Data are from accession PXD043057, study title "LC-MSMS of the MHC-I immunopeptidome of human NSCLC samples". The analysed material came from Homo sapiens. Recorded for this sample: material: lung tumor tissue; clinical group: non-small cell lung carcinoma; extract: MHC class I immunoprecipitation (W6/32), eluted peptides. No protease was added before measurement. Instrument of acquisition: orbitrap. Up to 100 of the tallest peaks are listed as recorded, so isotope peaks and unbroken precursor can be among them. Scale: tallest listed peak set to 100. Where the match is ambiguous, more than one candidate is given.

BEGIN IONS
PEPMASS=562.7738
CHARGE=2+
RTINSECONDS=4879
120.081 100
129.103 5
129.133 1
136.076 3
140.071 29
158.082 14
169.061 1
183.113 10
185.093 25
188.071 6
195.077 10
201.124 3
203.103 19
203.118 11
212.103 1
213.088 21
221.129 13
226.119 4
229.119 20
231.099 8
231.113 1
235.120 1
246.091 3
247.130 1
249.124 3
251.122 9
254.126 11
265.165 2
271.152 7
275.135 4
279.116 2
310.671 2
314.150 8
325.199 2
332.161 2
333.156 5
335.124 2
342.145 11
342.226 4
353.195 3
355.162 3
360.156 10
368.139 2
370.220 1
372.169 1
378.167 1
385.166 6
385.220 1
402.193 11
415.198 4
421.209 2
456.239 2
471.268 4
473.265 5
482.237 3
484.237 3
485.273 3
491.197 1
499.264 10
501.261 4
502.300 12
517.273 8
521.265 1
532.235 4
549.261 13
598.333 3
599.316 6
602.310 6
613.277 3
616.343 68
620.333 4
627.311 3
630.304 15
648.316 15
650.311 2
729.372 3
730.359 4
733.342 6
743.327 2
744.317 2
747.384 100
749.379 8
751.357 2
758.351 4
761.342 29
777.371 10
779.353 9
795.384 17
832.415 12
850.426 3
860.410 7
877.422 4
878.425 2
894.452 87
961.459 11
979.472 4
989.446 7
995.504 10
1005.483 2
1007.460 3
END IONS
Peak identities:
| m/z | ion |
|---|---|
| 247.13 | y2+ +EV |
| 502.30 | y4+ +RV |
| 616.34 | y5+ +N |
| 747.38 | y6+ +M |
| 894.45 | y7+ +F |
| 995.50 | y8+ +T |
| 231.10 | b2+ +ET |
| 378.17 | b3+ +F |
| 779.35 | b6+ +MNR |
| 1007.46 | b8+ +VE |
| 229.12 | y2-H2O+ |
| 485.27 | y4-NH3+ |
| 598.33 | y5-H2O+ |
| 599.32 | y5-NH3+ |
| 729.37 | y6-H2O+ |
| 730.36 | y6-NH3+ |
| 877.42 | y7-NH3+ |
| 213.09 | b2-H2O+ |
| 360.16 | b3-H2O+ |
| 491.20 | b4-H2O+ |
| 761.34 | b6-H2O+ |
| 860.41 | b7-H2O+ |
| 989.45 | b8-H2O+ |
| 203.10 | a2+ |
| 751.36 | a6+ |
| 979.47 | a8+ |
| 221.13 | internal TF-CO |
| 231.11 | internal TF-H2O |
| 246.09 | internal MN |
| 249.12 | internal TF |
| 251.12 | internal FM-CO |
| 271.15 | internal NR |
| 279.12 | internal FM |
| 370.22 | internal NRV |
| 385.22 | internal RVE |
| 402.19 | internal MNR |
| 499.26 | internal NRVE |
| 501.26 | internal MNRV |
| 549.26 | internal FMNR |
| 120.08 | imm F |
| 878.43 | y7-NH3+ M+1 |
Peptide matches: {"ETFMNRVEV": "confident, 99%"}
Modified residues: none
Cleavages seen: 8 of 8
Source protein: Mortality factor 4-like protein 1 (MORF4L1, Q9UBU8)
Organism: Homo sapiens
Order not shown by the fragments: none